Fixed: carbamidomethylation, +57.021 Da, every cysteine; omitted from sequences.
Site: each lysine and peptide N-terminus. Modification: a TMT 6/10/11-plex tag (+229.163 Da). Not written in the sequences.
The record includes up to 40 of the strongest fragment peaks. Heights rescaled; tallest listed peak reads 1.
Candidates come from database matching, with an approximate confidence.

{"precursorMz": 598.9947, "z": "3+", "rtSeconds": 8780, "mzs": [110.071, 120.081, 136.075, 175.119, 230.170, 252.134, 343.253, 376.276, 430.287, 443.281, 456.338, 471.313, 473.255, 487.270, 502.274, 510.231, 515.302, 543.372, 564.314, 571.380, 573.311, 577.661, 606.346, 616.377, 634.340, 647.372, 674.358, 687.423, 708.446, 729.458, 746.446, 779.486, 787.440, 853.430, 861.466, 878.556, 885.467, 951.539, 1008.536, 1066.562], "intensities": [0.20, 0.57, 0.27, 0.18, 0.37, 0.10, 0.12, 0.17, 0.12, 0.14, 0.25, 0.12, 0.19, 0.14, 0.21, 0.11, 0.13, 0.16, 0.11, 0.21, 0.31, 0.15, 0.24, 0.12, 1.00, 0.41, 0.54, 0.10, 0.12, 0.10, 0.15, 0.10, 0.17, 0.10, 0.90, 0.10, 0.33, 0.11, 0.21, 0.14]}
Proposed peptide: VNFGVDFLTAVNNR
Estimated probability: 99%
Other candidates: none found
PTMs: only the fixed ones
Molecular formula: C78[13C]4H128N21[15N]O23
Calculated monoisotopic mass: 1793.9627 Da
Precursor mass error: -0.3 ppm
Explained intensity: 45%
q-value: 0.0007
Protein match: Tubulin-specific chaperone E (TBCE, A0ABI7Z2Y4)
Position in protein: 75-88
Species: Felis catus
Precursor neutral mass: 1793.962 Da
Order not shown by the fragments: V1-N2, F3-G4, V11-N13
Fragment matches:
  120.081 immonium F
  175.119 y1
  230.170 cleaved tag
  443.281 b2
  502.274 y4
  573.311 y5
  647.372 b4
  674.358 y6
  746.446 b5
  787.440 y7
  861.466 b6
  1008.536 b7

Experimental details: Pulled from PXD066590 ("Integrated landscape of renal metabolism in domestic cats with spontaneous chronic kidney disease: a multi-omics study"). Organism: Felis catus. The sample: material: kidney medulla. Enzyme used for proteolysis: trypsin. Measurements were performed with Orbitrap Fusion Lumos as the instrument.